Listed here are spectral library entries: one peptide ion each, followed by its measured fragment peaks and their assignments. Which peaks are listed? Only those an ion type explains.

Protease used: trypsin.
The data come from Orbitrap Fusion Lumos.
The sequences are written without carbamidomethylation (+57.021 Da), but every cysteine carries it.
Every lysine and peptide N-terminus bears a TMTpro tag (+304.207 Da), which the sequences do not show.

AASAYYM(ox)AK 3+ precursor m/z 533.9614
	136.075|94 = imm Y
	305.214|13 = tag ion
	376.250|14 = b1
	447.289|9 = b2
	451.320|64 = y1
	516.311|15 = b3-H2O
	522.357|100 = y2
	577.363|18 = a4
	587.346|13 = b4-H2O
	605.353|85 = b4
	669.392|17 = y3
	740.425|16 = a5
	768.418|79 = b5
	832.464|3 = y4
	931.489|8 = b6
Match confidence: firm, 99%

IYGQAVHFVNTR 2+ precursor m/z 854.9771
	305.215|54 = tag ion
	390.304|45 = a1
	418.300|64 = b1
	489.273|16 = y4
	537.305|23 = b7 2+
	581.363|43 = b2
	610.841|25 = b8 2+
	636.346|15 = y5
	766.442|21 = b4
	773.403|31 = y6
	837.473|31 = b5
	846.461|48 = p-NH3 2+
	872.471|24 = y7
	936.551|52 = b6
	943.512|29 = y8
	1128.592|44 = y10
	1291.646|100 = y11
Match confidence: firm, 99%